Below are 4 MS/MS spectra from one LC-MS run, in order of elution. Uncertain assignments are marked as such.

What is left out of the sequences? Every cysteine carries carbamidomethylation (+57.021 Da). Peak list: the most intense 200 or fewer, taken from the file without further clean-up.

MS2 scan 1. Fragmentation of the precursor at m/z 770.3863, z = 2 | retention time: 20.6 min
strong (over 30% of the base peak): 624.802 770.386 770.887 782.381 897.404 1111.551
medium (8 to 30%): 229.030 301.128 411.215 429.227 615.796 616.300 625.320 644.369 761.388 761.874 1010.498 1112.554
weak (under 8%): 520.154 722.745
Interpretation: KYHTIN[+0.9840]GHNAEVR
Assignment confidence: 90%
Cleavages seen: 5 of 12
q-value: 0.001
Annotated peaks: 782.381 y7, 897.404 y8, 1010.498 y9, 1111.551 y10, 624.802 y11 2+, 429.227 b3, 615.796 y11-H2O 2+, 411.215 b3-H2O, 761.388 precursor-H2O 2+, 761.874 precursor-NH3 2+, 770.386 precursor 2+, 301.128 internal-YH, 616.300 y11-H2O 2+ isotope, 770.887 precursor 2+ isotope, 1112.554 y10 isotope

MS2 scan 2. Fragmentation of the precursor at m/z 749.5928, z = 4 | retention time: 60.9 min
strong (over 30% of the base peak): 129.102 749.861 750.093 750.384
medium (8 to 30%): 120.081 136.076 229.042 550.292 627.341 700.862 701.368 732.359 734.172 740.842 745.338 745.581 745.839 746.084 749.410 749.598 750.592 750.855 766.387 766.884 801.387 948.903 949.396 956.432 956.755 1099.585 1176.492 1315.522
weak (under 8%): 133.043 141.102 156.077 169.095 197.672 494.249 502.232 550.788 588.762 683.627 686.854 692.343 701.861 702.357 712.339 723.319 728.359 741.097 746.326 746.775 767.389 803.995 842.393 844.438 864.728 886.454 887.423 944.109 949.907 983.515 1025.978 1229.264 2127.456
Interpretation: KGSCFHRIIPGFMCQGGDFTRHN[+0.9840]GTGG
Assignment confidence: 50%
Alternative assignments: something else (50%)
Annotated peaks: 1176.492 y12, 588.762 y12 2+, 948.903 y18 2+, 956.432 y26 3+, 1099.585 b9, 550.292 b9 2+, 627.341 b11 2+, 700.862 b12 2+, 766.387 b13 2+, 169.095 b2-NH3, 692.343 b12-NH3 2+, 745.338 precursor-NH3 4+, 749.598 precursor 4+, 120.081 F immonium, 133.043 C(cam) immonium, 766.884 b13 2+ isotope, 767.389 b13 2+ 2nd isotope

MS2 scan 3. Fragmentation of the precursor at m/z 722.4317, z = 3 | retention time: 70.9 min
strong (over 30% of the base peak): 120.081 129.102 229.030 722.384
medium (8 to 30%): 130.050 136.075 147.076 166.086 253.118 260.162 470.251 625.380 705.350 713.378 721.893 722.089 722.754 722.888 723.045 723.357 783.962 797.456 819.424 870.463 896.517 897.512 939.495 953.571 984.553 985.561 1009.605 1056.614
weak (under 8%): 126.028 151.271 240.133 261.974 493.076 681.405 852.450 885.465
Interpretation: KGQIQEIVLVGGSTRIPKIQ isolated at M+1
Assignment confidence: 90%
Cleavages seen: 7 of 19
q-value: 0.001
Annotated peaks: 147.076 y1, 260.162 y2, 1056.614 y10, 797.456 b7, 896.517 b8, 1009.605 b9, 783.962 b15 2+, 130.050 y1-NH3

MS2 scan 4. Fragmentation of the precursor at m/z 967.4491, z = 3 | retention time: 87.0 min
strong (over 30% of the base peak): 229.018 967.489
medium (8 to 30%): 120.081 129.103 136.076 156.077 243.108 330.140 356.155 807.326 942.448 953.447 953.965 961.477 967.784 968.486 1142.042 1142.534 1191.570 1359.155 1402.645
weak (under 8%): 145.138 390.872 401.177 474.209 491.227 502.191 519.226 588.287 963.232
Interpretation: PSGNYVGDSDLQLERISVYYNEASSH
Assignment confidence: 90%
Cleavages seen: 8 of 25
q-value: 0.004
Annotated peaks: 156.077 y1, 243.108 y2, 330.140 y3, 401.177 y4, 807.326 y7, 1142.042 y20 2+, 1191.570 y21 2+, 356.155 b4, 519.226 b5, 502.191 b5-NH3, 491.227 a5, 136.076 Y immonium, 1142.534 y20 2+ isotope

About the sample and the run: Organism: Homo sapiens. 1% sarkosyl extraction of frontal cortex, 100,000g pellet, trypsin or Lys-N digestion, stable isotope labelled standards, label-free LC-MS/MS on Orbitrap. Experimental condition: material: frontal cortex; clinical group: Alzheimer's disease. Digestion protease: Lys-N. Instrument used: Orbitrap Eclipse. Fragmentation used: HCD.